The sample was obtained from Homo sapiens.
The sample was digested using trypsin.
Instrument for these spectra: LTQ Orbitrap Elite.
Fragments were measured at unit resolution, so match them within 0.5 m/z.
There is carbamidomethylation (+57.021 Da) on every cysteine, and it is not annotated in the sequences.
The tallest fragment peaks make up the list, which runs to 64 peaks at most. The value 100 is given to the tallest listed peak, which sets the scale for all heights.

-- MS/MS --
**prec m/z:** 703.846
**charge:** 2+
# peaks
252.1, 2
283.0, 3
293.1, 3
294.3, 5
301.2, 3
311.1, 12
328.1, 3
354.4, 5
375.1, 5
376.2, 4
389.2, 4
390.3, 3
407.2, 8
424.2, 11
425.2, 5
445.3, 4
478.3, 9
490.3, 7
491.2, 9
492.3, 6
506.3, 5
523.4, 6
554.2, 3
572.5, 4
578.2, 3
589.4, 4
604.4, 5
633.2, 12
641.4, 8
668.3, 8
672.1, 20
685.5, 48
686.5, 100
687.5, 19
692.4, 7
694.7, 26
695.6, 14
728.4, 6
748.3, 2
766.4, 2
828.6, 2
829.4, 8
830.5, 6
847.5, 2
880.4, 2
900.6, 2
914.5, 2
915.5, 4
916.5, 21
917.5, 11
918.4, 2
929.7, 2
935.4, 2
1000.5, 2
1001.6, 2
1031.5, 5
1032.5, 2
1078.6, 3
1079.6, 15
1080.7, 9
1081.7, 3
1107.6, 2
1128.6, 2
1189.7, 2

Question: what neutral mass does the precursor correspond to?
With 1.00728 as the proton mass, (m/z − 1.00728) × 2 = 1405.677 Da.

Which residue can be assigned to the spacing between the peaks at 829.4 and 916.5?
The spacing of 87.1 matches serine (S), whose residue mass is 87.0.

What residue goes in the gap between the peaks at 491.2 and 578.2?
Gap of 87.0 observed, consistent with residue mass 87.0 for serine (S).

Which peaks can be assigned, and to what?
b4-17 311.1; b4 328.1; y3-18 389.2; y3 407.2; y4 478.3; b5 491.2; b6 578.2; y10^2 604.4; y11^2 633.2; y5 641.4; y12^2 668.3; prec-18^2 694.7; y6 728.4; b8-18 748.3; b8 766.4; y7 829.4; y8 916.5; y8 13C 917.5; b10 1000.5; y9 1079.6; y9 13C 1080.7; b11 1128.6; y10-18 1189.7

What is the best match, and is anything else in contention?
1. AAGQYSTSYAQQK[Label:2H(4)] [very strong]

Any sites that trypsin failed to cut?
It has none.

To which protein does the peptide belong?
Isoform 2 of Dynamin-like GTPase OPA1, mitochondrial (OPA1, O60313-2), residues 231 to 243; the same sequence is also encoded elsewhere (other genes: 2).